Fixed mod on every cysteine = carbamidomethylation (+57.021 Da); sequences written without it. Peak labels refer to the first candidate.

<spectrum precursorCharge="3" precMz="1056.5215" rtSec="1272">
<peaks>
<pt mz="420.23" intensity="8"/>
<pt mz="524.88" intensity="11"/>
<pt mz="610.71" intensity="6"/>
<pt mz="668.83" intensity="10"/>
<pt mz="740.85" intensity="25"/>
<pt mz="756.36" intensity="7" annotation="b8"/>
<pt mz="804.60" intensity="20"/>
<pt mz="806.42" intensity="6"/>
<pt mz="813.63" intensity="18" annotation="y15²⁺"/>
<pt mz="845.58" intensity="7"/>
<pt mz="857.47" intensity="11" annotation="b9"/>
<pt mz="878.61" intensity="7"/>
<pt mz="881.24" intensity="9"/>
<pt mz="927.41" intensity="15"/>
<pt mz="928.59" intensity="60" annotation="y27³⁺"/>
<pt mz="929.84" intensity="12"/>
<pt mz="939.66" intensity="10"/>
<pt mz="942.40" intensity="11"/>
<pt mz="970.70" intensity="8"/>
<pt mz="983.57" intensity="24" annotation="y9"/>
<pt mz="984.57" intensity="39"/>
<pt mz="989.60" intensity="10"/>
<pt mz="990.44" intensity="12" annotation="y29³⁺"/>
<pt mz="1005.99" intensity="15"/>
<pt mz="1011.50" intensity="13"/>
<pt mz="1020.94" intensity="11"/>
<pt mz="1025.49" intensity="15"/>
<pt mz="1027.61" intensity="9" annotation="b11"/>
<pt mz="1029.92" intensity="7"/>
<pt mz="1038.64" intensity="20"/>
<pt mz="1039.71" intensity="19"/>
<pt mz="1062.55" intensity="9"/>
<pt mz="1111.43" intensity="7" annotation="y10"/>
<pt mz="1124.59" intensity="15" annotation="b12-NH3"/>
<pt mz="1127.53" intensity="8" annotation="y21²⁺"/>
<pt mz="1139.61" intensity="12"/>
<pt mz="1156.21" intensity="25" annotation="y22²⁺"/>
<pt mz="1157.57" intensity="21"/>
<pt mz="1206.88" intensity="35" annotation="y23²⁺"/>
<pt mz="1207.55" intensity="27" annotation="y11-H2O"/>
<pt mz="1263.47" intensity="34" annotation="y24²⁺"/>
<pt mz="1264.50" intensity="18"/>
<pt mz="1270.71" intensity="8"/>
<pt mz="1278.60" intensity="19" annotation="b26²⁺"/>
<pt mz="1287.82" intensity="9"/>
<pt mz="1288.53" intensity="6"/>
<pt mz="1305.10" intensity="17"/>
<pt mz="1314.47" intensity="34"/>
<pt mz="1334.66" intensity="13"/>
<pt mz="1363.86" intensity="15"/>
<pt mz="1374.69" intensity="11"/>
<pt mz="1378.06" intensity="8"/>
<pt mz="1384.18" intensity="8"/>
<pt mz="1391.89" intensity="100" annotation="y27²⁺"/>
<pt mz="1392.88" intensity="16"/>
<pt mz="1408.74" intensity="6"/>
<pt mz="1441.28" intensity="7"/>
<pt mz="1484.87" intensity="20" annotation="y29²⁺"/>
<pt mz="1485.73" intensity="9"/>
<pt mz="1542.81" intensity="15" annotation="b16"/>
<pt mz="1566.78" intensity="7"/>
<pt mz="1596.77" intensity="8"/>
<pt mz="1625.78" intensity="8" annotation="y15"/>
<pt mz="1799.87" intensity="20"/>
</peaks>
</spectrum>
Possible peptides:
- KAADGVTLTGINQTGDQSGQNKPSSVSSYEK, probability 90%
Molecular formula: C131H215N39O52
Calculated mass: 3166.5378 Da
Precursor mass error: +1.5 ppm
Matched intensity: 44%
Organism: Rattus norvegicus
Measured neutral mass: 3166.543 Da

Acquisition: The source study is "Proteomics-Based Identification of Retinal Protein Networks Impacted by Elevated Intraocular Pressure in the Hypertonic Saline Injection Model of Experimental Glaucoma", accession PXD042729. The specimen is from Rattus norvegicus. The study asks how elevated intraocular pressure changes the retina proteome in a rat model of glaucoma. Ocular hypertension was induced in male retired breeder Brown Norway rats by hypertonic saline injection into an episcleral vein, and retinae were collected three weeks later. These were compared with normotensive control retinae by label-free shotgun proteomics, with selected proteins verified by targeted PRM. Sample details: strain: Brown Norway; material: retina; health: ocular hypertension; treatment: hypertonic saline episcleral vein injection; time: 3 weeks after ocular hypertension. Protein cleavage by trypsin. Instrument: LTQ Orbitrap Velos. Expect fragment mass errors of up to 0.5 m/z.